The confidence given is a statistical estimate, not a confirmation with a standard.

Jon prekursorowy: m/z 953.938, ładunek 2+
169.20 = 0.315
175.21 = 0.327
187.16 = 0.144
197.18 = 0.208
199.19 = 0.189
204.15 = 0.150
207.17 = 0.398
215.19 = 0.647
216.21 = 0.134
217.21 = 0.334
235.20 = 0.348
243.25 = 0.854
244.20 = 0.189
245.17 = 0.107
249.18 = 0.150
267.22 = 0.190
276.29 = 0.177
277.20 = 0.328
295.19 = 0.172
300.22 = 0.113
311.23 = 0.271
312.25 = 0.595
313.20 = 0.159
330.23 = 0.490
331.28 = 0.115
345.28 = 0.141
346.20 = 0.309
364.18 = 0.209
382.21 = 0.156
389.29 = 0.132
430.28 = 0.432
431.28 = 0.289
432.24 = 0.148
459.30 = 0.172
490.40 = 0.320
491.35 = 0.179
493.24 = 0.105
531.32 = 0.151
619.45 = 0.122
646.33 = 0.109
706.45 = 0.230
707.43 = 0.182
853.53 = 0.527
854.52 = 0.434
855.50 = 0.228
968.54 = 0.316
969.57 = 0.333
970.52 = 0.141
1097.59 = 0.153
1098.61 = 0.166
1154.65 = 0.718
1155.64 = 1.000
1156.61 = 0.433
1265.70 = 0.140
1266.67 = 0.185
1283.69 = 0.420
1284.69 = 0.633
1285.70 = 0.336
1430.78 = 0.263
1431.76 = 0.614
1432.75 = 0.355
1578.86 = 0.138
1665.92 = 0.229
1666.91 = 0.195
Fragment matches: 175.21 is y1, 215.19 is a2, 243.25 is b2, 276.29 is y2, 312.25 is b3-H2O, 330.23 is b3, 389.29 is y3, 459.30 is b4-H2O, 490.40 is y4, 619.45 is y5, 706.45 is y6, 853.53 is y7, 968.54 is y8, 1097.59 is y9, 1154.65 is y10, 1265.70 is y11-H2O, 1266.67 is y11-NH3, 1283.69 is y11, 1430.78 is y12
Peptide call: IESFFEGEDFSETLTR
Probability correct: 99%
Next best: none close
Mods: none | Bond coverage: 14 of 15 | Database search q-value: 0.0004 | Protein: Endoplasmic reticulum chaperone BIP (Hsc70-3, A0A7M6URI6) | Residues: 311-326 | Species: Apis mellifera | Cleavage: one end was not made by the enzyme | Order not shown by the fragments: I1-E2

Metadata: Sample origin: Apis mellifera. Experimental condition: material: hemocytes; extract: cell-surface tryptic shaving peptides. Proteins were proteolysed with trypsin. Fragmentation was carried out by HCD, with Orbitrap Exploris 240 as the instrument. Fragment tolerance: 0.5 m/z.